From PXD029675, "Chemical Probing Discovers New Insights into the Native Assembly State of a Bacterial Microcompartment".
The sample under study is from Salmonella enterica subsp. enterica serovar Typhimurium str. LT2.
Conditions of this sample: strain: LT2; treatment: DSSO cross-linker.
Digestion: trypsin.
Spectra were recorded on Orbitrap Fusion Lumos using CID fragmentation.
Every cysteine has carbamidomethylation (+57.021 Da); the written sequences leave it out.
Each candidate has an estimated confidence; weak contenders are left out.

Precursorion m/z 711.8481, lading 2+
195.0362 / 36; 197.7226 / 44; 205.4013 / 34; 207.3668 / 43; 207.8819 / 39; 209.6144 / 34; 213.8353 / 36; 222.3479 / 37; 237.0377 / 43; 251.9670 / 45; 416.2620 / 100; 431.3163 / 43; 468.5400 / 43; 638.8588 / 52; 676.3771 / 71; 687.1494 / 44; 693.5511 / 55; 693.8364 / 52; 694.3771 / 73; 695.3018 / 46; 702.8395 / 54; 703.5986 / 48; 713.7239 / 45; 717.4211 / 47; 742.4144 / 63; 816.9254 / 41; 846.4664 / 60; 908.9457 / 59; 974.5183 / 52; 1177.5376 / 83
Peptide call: GFDEQETTVAVAR
Est. probability: 90%
Modified residues: none
Formula: C60H95N17O23
Calculated monoisotopic mass: 1421.6787 Da
Error: +2.1 ppm
Matched intensity: 26%
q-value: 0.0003
Order not fixed by the main ion series: G1-E4, T7-V9, A10-V11, A12-R13
Ions assigned:
y4: 416.2620
y7: 717.4211
y8: 846.4664
y9: 974.5183
b11: 1177.5376
p-H2O²⁺: 702.8395